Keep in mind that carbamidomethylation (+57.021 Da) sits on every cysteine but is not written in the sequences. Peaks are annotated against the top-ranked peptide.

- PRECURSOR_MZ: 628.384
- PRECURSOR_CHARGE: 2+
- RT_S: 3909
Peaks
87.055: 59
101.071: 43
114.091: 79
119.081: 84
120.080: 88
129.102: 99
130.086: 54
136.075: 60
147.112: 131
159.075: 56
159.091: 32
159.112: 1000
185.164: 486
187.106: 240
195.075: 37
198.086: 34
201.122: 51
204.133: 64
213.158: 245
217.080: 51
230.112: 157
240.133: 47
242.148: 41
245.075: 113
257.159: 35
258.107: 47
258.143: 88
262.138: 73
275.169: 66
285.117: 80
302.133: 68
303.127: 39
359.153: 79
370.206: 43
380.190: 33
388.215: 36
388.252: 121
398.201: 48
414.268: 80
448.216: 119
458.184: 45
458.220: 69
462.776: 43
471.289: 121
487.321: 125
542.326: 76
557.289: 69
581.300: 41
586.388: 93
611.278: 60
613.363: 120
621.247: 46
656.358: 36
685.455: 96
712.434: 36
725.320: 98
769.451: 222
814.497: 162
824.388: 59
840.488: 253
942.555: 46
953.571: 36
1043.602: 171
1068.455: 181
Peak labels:
147.112	y1
275.169	y2
388.252	y3
487.321	y4
586.388	y5
685.455	y6
814.497	y7
942.555	y8
1043.602	y9
213.158	b2
129.102	y1-H2O
130.086	y1-NH3
257.159	y2-H2O
258.143	y2-NH3
462.776	y8-H2O++
185.164	a2
359.153	int(TQE)
458.220	int(VTQE)
101.071	Imm-Q
Putative peptide: IVTQEVVVLQK (0.99)
Modified residues: none; Calculated mass: 1254.7547 Da; Bonds covered: 9 of 10; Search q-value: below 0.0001; Source protein: Envoplakin-like (LOC115575925, A0A671U1Y1); Order not fixed by the main ion series: I1-V2
Likely interfering peptide: GTGSIAGVAAGPLGK/2 at m/z 628.35, with b2 159.075, y2 204.133, b4 303.127, y4 414.268, y5 471.289, y6 542.326, y7 613.363, y8 712.434, y9 769.451, y10 840.488, y11 953.571

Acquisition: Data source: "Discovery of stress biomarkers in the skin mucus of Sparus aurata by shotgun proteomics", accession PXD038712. This sample is of Sparus aurata origin. Gilthead seabream were exposed to mild and more intense levels of different stressors (overcrowding, repeated net-handling, hypoxia) in triplicate tanks, with four fish per tank sampled. Skin mucus proteomes were profiled by shotgun proteomics to find minimally invasive stress biomarkers and stress-related pathway changes. Sample details: material: skin mucus; treatment: hypoxia. Proteolysis was carried out with trypsin. Measured on Q Exactive.